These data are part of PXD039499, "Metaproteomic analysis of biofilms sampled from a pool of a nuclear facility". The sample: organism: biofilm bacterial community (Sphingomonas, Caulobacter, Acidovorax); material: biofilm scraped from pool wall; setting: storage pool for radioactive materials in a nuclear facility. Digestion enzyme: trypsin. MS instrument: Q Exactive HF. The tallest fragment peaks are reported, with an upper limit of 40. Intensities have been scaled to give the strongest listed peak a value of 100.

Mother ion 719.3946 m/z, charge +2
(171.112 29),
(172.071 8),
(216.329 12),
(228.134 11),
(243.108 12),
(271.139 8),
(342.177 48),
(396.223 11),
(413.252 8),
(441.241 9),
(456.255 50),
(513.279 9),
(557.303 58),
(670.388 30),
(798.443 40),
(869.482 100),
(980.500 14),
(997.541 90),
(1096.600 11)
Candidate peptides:
* VAGNVQAQITPSPR [99%]
Modified residues: none; Chemical formula: C61H104N20O20; Theoretical neutral mass: 1436.7736 Da; Mass error: +0.7 ppm; Share of listed intensity explained: 92%; Backbone bonds with an ion: 9 of 13; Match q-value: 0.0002; Measured neutral mass: 1436.775 Da; Residues whose order the peaks leave open: V1-A2, P11-R14
Fragment ions:
171.112 → b2
172.071 → internal GN
228.134 → b3
243.108 → internal AGN
271.139 → internal GNV
342.177 → b4
413.252 → a5
441.241 → b5
456.255 → y4
557.303 → y5
670.388 → y6
798.443 → y7
869.482 → y8
997.541 → y9
1096.600 → y10